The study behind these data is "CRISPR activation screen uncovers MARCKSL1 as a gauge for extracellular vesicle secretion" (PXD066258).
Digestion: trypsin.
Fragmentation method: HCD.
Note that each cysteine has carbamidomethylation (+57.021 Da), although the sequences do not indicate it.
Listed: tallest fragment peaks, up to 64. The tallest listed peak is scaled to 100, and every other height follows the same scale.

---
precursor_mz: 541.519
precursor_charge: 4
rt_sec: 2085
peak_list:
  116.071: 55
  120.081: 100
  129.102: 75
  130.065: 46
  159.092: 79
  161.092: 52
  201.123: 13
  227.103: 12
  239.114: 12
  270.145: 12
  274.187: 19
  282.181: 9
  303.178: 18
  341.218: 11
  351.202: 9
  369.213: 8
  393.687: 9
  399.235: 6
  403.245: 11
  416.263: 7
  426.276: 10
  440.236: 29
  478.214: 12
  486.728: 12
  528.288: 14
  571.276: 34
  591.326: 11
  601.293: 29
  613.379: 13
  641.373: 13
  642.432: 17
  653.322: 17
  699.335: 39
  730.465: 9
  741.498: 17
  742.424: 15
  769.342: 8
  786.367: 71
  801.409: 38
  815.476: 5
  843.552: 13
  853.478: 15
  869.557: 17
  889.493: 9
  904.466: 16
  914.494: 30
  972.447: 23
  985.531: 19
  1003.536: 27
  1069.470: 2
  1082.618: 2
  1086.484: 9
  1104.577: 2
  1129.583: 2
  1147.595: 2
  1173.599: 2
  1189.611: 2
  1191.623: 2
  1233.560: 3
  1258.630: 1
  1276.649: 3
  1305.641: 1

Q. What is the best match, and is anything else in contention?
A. STVFRIPEFNWSQMHQR (confident)

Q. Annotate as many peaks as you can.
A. 120.081 (imm(F)), 159.092 (imm(W)), 161.092 (a2+), 201.123 (TV internal), 227.103 (PE internal), 270.145 (b3-H2O+), 303.178 (y2+), 393.687 (y6++), 403.245 (VFR internal), 440.236 (y3+), 478.214 (y7-NH3++), 486.728 (y7++), 571.276 (y4+), 591.326 (b5+), 699.335 (y5+), 769.342 (y6-NH3+), 786.367 (y6+), 972.447 (y7+), 1069.470 (y8-NH3+), 1086.484 (y8+), 1173.599 (b10-H2O+), 1191.623 (b10+), 1233.560 (y9+)

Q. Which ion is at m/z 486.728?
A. m/z 486.728 is identified as y7++, representing the last 7 residues (WSQMHQR), charge 2+.